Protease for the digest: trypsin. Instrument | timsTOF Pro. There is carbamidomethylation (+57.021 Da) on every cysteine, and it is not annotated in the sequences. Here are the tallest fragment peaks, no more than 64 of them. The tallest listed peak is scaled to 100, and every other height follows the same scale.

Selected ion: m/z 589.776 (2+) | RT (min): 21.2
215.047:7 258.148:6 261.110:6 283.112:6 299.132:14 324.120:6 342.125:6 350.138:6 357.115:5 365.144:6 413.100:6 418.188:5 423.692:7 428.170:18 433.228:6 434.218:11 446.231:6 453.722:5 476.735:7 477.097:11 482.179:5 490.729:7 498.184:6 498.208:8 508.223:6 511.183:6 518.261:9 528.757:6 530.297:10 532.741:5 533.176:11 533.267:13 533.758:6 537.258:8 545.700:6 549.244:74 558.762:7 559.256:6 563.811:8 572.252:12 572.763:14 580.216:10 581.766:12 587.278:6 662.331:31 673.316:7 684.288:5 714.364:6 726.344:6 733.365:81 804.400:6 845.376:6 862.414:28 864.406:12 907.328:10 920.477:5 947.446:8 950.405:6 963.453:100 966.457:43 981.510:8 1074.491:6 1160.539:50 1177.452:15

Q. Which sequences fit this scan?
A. SQTEAIDQMR, probability 99%

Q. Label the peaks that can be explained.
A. 299.132 [b3-H2O], 434.218 [y3], 537.258 [y9-H2O++], 549.244 [y4], 662.331 [y5], 733.365 [y6], 845.376 [y7-NH3], 862.414 [y7], 963.453 [y8], 1074.491 [y9-NH3]

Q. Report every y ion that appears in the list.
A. y3, y4, y5, y6, y7 and y8.

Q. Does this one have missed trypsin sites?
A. Missed sites: 0.

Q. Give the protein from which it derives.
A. DUF2059 domain-containing protein (CCNA_02944, A0A0H3CB21), residues 118 to 127.